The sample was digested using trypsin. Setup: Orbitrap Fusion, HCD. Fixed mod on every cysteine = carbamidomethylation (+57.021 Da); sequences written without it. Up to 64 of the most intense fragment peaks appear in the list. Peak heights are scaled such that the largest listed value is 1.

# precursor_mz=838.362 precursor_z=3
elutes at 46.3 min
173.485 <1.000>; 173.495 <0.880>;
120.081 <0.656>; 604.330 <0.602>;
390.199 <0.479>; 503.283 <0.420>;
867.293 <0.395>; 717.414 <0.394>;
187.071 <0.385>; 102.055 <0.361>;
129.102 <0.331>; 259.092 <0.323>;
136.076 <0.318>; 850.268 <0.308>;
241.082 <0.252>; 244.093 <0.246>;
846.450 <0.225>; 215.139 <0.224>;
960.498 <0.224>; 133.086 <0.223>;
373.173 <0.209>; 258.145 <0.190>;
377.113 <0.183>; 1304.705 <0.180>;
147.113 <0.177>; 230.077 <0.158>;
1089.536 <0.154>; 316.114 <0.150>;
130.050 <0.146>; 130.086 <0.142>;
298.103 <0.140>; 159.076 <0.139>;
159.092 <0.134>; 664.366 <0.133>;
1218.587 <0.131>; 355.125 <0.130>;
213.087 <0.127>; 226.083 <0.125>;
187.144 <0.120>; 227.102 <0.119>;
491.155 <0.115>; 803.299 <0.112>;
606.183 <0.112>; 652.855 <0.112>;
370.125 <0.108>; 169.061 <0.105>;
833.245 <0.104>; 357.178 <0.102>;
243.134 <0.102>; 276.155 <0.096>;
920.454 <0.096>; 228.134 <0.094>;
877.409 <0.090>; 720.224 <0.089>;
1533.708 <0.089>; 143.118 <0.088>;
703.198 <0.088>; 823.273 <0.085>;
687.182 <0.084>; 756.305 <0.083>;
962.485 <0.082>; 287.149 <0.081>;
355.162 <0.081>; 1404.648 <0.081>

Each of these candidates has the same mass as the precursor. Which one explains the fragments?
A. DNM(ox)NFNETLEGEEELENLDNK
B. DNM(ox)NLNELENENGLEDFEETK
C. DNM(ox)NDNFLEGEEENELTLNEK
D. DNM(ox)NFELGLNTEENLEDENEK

Option C: DNM(ox)NDNFLEGEEENELTLNEK. Matched b and y ion counts: 4 for A, 4 for B, 17 for C and 6 for D.

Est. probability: 99%
Peak annotations: 102.055 imm E, 120.081 imm F, 129.102 y1-H2O, 130.086 y1-NH3, 147.113 y1, 159.076 internal-EG-CO, 169.061 internal-EG-H2O, 187.071 internal-EG, 187.144 internal-LT-CO, 215.139 internal-LT, 226.083 internal-EN-H2O, 228.134 internal-LN, 230.077 b2, 241.082 internal-EE-H2O, 243.134 internal-LE, 244.093 internal-EN, 258.145 y2-H2O, 259.092 internal-EE, 276.155 y2, 298.103 internal-EGE-H2O, 316.114 internal-EGE, 357.178 internal-NEL, 373.173 y3-NH3, 377.113 b3, 390.199 y3, 491.155 b4, 503.283 y4, 604.330 y5, 606.183 b5, 703.198 b6-NH3, 717.414 y6, 720.224 b6, 803.299 b7-CH4SO, 846.450 y7, 850.268 b7-NH3, 867.293 b7, 960.498 y8, 1089.536 y9, 1218.587 y10, 1404.648 y12